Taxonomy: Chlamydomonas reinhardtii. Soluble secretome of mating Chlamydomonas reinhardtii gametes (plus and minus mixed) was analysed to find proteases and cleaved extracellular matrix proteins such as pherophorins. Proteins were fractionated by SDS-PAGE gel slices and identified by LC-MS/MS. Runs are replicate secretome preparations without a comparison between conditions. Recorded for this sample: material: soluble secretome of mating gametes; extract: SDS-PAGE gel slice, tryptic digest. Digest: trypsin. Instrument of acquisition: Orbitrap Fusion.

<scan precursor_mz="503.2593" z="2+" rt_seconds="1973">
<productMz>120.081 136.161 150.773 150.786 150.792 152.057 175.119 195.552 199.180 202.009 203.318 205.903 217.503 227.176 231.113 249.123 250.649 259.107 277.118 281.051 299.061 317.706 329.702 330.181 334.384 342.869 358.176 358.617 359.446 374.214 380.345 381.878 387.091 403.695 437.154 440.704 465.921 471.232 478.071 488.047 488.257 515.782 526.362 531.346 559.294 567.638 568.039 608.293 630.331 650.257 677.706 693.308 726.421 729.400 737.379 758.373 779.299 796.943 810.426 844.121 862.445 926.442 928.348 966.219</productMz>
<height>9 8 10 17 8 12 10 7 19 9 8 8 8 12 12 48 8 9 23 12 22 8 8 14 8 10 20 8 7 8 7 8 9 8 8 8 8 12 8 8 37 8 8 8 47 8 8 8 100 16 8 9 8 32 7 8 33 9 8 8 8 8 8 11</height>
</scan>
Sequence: EFVAANAQR
Chance of being right: 99%
Modified residues: none
Chemical formula: C43H68N14O14
Calculated mass: 1004.5039 Da
Precursor error: +0.1 ppm
Matched intensity: 41%
Bonds covered: 6 of 8
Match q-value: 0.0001
Organism: Chlamydomonas reinhardtii
Stretches of unproven order: E1-F2, A7-Q8
Ion assignments: 120.081 [immonium F], 175.119 [y(1)], 249.123 [a(2)], 259.107 [b(2)-H2O], 277.118 [b(2)], 358.176 [b(3)-H2O], 374.214 [y(3)], 471.232 [y(4)-NH3], 488.257 [y(4)], 559.294 [y(5)], 630.331 [y(6)], 729.400 [y(7)]